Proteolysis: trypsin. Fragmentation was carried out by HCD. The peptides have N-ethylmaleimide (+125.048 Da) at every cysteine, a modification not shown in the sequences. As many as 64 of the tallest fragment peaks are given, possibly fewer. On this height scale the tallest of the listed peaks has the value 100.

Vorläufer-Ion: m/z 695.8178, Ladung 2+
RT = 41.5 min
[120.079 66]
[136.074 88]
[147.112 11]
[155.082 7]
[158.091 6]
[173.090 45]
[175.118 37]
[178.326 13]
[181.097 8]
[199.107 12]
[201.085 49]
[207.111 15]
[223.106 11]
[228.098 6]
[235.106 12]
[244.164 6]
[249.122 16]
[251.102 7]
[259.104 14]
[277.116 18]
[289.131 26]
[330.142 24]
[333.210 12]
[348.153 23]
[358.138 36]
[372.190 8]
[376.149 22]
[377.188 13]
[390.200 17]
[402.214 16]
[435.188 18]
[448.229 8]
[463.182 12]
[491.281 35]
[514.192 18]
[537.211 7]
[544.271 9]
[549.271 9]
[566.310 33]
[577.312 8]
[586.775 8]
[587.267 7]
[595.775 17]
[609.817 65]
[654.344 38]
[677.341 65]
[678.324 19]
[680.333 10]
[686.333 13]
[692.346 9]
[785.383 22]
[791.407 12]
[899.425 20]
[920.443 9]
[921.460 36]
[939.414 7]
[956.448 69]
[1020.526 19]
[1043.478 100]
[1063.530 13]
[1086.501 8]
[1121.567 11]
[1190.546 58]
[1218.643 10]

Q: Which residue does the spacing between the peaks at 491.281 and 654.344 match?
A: The two peaks differ by 163.063; this matches tyrosine (Y), residue mass 163.063.

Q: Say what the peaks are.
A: 120.079 [imm. F] | 136.074 [imm. Y] | 147.112 [y(1)] | 173.090 [a(2)] | 201.085 [b(2)] | 207.111 [int. FS-28] | 235.106 [int. FS] | 249.122 [int. EF-28] | 259.104 [int. SGN] | 277.116 [int. EF] | 330.142 [b(3)-18] | 333.210 [y(3)] | 348.153 [b(3)] | 435.188 [b(4)] | 491.281 [y(5)] | 586.775 [y(11)-18^2] | 587.267 [y(11)-17^2] | 595.775 [y(11)^2] | 654.344 [y(6)] | 785.383 [y(7)] | 899.425 [y(8)] | 939.414 [y(9)-17] | 956.448 [y(9)] | 1043.478 [y(10)] | 1190.546 [y(11)]

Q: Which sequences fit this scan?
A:
#1 AEFSGNMYGTSVK | 99%

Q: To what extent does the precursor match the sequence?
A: Taking 695.8190 as the calculated m/z, the error equals -1.7 ppm.

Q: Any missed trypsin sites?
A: It has none.

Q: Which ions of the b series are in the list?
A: b2, b3 and b4.